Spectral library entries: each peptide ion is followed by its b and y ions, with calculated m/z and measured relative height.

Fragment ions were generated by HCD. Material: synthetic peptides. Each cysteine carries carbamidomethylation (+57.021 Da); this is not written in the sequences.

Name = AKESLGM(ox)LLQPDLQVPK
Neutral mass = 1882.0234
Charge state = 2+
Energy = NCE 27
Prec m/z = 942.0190
m/z;RelativeIntensity;Annotation
147.113;5;y1+
200.139;8;b2+
244.166;100;y2+
329.182;8;b3+
343.234;17;y3+
416.214;5;b4+
471.293;5;y4+
529.298;14;b5+
584.377;17;y5+
586.320;4;b6+
650.334;4;b12++
706.876;5;b13++
733.355;7;b7+
770.906;13;b14++
777.932;1;y14++
796.456;75;y7+
820.440;14;b15++
842.453;4;y15++
846.439;12;b8+
906.500;9;y16++
924.515;25;y8+
959.523;22;b9+
1037.599;24;y9+
1087.582;46;b10+
1150.683;15;y10+
1184.634;1;b11+
1297.718;5;y11+
1299.661;12;b12+
1354.740;27;y12+
1412.745;6;b13+
1467.824;4;y13+
1540.804;10;b14+
1554.856;9;y14+
1639.872;50;b15+
1683.899;5;y15+
END

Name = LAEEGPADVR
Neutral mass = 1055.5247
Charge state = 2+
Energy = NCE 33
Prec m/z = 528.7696
m/z;RelativeIntensity;Annotation
175.119;11;y1+
185.128;70;b2+
274.187;100;y2+
279.156;15;y5++
307.666;16;y6++
314.171;18;b3+
372.188;2;y7++
389.214;14;y3+
436.709;1;y8++
443.214;3;b4+
460.251;8;y4+
472.228;3;y9++
500.235;1;b5+
557.304;35;y5+
597.288;2;b6+
614.326;85;y6+
743.368;45;y7+
783.352;1;b8+
872.411;49;y8+
882.420;1;b9+
943.448;24;y9+
END

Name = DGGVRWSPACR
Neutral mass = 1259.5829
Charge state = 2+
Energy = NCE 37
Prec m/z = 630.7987
m/z;RelativeIntensity;Annotation
173.056;4;b2+
175.119;32;y1+
230.077;18;b3+
329.146;10;b4+
335.150;4;y2+
428.209;2;b8++
485.247;8;b5+
503.239;22;y4+
516.264;2;y8++
544.775;3;y9++
573.285;100;y10++
590.271;27;y5+
671.326;3;b6+
758.358;14;b7+
776.351;33;y6+
926.448;14;b9+
1086.479;5;b10+
END

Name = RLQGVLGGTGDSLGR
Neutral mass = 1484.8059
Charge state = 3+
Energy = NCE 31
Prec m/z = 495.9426
m/z;RelativeIntensity;Annotation
175.119;4;y1+
199.629;1;b3++
228.140;4;b4++
232.140;8;y2+
270.192;3;b2+
277.674;5;b5++
334.216;2;b6++
345.224;7;y3+
353.180;3;y7++
362.727;1;b7++
391.238;3;b8++
398.251;7;b3+
432.257;32;y4+
455.272;43;b4+
547.283;18;y5+
554.341;100;b5+
604.305;46;y6+
667.425;27;b6+
705.353;9;y7+
724.446;15;b7+
762.374;12;y8+
781.468;16;b8+
819.396;39;y9+
882.516;1;b9+
932.480;7;y10+
END

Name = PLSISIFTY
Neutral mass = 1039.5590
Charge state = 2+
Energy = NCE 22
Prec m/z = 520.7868
m/z;RelativeIntensity;Annotation
182.081;100;y1+
283.129;53;y2+
411.260;11;b4+
430.197;29;y3+
611.376;20;b6+
758.445;23;b7+
859.492;23;b8+
END

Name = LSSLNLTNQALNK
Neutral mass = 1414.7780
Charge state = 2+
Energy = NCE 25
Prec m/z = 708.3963
m/z;RelativeIntensity;Annotation
147.113;11;y1+
201.123;20;b2+
261.156;38;y2+
288.155;16;b3+
374.240;19;y3+
401.239;8;b4+
445.277;19;y4+
451.259;1;y8++
508.280;6;y9++
515.282;16;b5+
564.822;5;y10++
573.336;9;y5+
608.338;12;y11++
628.366;12;b6+
651.854;6;y12++
687.378;32;y6+
729.414;4;b7+
788.426;100;y7+
843.457;2;b8+
901.510;42;y8+
971.516;4;b9+
1015.553;64;y9+
1042.553;5;b10+
1128.637;12;y10+
1155.637;5;b11+
1215.669;16;y11+
1269.680;2;b12+
1302.701;6;y12+
END